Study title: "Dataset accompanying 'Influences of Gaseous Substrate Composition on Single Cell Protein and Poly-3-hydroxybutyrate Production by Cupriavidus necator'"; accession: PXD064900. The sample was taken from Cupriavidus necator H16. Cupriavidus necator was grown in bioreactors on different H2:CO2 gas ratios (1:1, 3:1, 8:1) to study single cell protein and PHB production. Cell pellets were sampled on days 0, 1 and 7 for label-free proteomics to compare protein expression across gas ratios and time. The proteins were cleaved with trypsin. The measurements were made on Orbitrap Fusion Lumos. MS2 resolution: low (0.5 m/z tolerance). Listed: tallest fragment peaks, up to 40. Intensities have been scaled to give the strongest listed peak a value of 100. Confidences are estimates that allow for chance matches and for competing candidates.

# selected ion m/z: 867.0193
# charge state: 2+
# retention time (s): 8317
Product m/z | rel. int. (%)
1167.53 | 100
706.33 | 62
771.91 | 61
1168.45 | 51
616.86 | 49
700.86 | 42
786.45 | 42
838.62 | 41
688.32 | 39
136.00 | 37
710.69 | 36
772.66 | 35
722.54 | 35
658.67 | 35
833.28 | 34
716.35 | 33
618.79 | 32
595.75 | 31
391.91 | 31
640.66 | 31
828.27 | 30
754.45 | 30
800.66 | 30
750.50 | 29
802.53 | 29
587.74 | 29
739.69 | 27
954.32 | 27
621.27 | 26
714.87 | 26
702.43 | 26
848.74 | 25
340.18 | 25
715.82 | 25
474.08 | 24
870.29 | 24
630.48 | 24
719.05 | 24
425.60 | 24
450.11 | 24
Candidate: ALQGPVPSLPVSLVLSR
Confidence in the match: 90%
Monoisotopic mass: 1732.0247 Da
Precursor mass error: -0.4 ppm
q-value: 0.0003
Organism: Cupriavidus necator
Neutral mass: 1732.024 Da
Order not shown by the fragments: A1-V6, P7-S8, P10-L13, V14-R17
Explained peaks: y4 at 474.08 | y8 at 870.29 | y11 at 1167.53 | b8 at 750.50 | b5-NH3 at 450.11 | y11 M+1 at 1168.45